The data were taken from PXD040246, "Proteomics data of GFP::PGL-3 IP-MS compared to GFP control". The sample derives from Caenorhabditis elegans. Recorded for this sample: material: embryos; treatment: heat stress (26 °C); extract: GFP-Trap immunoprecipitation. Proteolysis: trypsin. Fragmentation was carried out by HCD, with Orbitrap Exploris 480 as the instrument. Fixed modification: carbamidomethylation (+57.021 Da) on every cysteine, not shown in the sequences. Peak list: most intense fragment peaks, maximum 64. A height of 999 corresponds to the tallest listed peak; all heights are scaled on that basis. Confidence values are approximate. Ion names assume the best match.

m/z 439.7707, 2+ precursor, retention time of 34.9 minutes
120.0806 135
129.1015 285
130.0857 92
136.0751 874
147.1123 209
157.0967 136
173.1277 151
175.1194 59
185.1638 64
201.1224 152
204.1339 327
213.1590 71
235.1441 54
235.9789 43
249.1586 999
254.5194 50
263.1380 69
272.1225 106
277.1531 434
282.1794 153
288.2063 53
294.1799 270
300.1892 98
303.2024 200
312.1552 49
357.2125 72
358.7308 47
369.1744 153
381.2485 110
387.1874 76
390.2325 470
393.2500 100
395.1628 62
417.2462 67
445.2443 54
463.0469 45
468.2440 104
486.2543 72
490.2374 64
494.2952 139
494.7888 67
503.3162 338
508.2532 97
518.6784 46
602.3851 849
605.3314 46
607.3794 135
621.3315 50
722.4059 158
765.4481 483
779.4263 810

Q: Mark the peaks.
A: 147.11: y1 +K, 204.13: y2 +G, 303.20: y3 +V, 390.23: y4 +S, 503.32: y5 +I, 602.39: y6 +V, 765.45: y7 +Y, 277.15: b2 +IY, 129.10: y1-H2O, 130.09: y1-NH3, 249.16: a2, 157.10: int VG, 173.13: int IS-CO, 185.16: int VI-CO, 201.12: int IS, 213.16: int VI, 235.14: int YV-CO, 263.14: int YV, 282.18: int VIS-H2O, 300.19: int VIS, 357.21: int ISVG, 136.08: immonium Y

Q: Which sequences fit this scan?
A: IYVISVGK (very high, 99%)